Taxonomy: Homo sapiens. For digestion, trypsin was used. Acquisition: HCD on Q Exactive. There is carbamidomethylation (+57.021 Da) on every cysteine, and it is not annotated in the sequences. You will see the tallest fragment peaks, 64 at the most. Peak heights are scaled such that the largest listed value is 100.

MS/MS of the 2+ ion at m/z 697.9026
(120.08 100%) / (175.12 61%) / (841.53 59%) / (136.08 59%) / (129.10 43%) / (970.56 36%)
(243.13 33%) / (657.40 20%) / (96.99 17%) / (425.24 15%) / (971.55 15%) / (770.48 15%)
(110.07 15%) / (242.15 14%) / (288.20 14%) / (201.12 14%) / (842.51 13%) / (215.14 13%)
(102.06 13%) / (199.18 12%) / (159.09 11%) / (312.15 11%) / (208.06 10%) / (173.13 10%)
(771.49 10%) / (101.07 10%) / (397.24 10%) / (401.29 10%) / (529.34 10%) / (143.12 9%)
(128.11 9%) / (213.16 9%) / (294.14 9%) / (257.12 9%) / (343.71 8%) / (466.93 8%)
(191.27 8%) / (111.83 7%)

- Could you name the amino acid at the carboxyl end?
  Arginine, written R.

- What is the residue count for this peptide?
  12 residues long.

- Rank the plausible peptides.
  [Gln->pyro-Glu]-QTVLEALQQLIR 0.99

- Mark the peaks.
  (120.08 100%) unknown / (175.12 61%) y1 / (841.53 59%) y7 / (136.08 59%) unknown / (129.10 43%) unknown / (970.56 36%) y8
(243.13 33%) unknown / (657.40 20%) y5 / (96.99 17%) unknown / (425.24 15%) b4 / (971.55 15%) unknown / (770.48 15%) y6
(110.07 15%) unknown / (242.15 14%) unknown / (288.20 14%) y2 / (201.12 14%) unknown / (842.51 13%) unknown / (215.14 13%) unknown
(102.06 13%) Imm-E / (199.18 12%) unknown / (159.09 11%) unknown / (312.15 11%) b3 / (208.06 10%) unknown / (173.13 10%) unknown
(771.49 10%) unknown / (101.07 10%) Imm-Q / (397.24 10%) a4 / (401.29 10%) y3 / (529.34 10%) y4 / (143.12 9%) unknown
(128.11 9%) unknown / (213.16 9%) unknown / (294.14 9%) b3-H2O / (257.12 9%) unknown / (343.71 8%) unknown / (466.93 8%) unknown
(191.27 8%) unknown / (111.83 7%) unknown

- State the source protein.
  Ubiquitin carboxyl-terminal hydrolase BAP1 (BAP1, Q92560), residues 253 to 264.

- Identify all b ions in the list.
  b3 and b4.